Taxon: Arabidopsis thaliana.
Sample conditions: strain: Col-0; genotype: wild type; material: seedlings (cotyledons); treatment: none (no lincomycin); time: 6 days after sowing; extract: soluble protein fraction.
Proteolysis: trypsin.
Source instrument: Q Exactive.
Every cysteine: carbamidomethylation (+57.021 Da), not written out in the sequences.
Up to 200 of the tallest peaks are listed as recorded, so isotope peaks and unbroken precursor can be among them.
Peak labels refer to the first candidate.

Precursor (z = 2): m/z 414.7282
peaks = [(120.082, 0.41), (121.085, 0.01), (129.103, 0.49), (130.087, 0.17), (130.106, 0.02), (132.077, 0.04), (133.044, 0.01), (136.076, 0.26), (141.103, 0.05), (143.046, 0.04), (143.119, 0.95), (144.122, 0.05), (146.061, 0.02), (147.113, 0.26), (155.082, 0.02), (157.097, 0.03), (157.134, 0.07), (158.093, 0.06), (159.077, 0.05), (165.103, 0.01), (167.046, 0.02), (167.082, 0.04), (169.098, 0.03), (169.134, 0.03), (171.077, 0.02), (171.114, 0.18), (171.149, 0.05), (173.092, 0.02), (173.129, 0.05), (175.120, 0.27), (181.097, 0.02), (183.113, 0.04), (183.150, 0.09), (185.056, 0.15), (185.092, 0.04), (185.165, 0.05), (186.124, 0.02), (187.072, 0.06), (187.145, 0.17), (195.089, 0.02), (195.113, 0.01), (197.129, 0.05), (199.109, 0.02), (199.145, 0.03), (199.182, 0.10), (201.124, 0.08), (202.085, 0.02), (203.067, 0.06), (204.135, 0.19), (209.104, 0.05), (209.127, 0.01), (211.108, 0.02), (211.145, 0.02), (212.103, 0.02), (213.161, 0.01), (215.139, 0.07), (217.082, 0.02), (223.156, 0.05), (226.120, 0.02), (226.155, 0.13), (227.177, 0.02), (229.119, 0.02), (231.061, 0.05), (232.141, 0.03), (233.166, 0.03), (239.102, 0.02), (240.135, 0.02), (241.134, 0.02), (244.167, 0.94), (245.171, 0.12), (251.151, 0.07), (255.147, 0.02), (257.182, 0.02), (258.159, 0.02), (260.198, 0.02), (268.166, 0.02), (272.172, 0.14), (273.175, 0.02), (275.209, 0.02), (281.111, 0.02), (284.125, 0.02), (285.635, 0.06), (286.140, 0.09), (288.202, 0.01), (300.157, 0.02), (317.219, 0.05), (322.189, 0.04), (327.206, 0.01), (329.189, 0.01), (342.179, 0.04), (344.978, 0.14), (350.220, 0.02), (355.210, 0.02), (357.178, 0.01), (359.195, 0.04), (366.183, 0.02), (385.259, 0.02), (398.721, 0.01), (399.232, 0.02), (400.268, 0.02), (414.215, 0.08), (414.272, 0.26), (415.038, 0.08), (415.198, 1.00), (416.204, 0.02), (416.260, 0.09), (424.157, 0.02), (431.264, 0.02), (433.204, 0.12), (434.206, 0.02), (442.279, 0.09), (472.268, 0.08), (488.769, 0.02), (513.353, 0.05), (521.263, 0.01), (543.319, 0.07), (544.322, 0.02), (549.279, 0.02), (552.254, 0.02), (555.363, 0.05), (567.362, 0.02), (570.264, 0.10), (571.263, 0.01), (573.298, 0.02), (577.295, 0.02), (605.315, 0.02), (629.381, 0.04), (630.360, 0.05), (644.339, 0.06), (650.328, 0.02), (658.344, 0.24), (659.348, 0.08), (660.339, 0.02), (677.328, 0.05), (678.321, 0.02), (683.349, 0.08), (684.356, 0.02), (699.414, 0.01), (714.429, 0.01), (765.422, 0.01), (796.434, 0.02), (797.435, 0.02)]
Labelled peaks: 129.103 -> y1-H2O, 130.087 -> y1-NH3, 130.106 -> y1-H2O isotope, 143.119 -> a2, 144.122 -> a2 isotope, 147.113 -> y1, 171.114 -> b2, 226.155 -> y2-H2O, 244.167 -> y2, 245.171 -> y2 isotope, 286.140 -> b3, 300.157 -> int(IN(deam)A), 357.178 -> b4, 359.195 -> y3, 543.319 -> y5, 544.322 -> y5 isotope, 658.344 -> y6, 659.348 -> y6 isotope
Candidates:
  GIN(deam)AIDPK (99%)
Modifications: deamidation on N3 | Mass error: +3.6 ppm | Explained intensity: 36% | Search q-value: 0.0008